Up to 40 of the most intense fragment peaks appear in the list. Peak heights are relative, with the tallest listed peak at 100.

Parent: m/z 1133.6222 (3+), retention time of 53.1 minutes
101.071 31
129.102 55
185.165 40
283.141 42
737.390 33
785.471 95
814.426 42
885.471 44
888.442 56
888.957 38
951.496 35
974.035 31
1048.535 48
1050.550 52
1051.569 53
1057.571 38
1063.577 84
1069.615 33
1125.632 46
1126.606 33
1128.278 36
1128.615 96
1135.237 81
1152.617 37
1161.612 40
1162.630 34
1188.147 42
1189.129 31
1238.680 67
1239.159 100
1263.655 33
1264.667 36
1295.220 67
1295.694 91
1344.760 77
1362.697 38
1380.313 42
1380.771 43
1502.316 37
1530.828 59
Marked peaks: 737.390: y7, 951.496: y9 +VD, 1050.550: y10 +V, 1263.655: y12 +NV, 1125.632: b22++, 185.165: a2, 101.071: immonium Q, 1264.667: y12 iso1
Potential peptides:
  LVQGPCDAVKLLGNGTLTKNLNVVVDFVSASAR | 60%
Neutral mass: 3397.845 Da

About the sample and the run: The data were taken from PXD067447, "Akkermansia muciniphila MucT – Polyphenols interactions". The sample comes from Akkermansia muciniphila ATCC BAA-835. The sample: strain: MucT (ATCC BAA-835); material: cells; medium: basal medium; treatment: vehicle control; time: 21 h. Cleavage enzyme: trypsin. Instrument used: Orbitrap Exploris 480. Fragmentation used: HCD.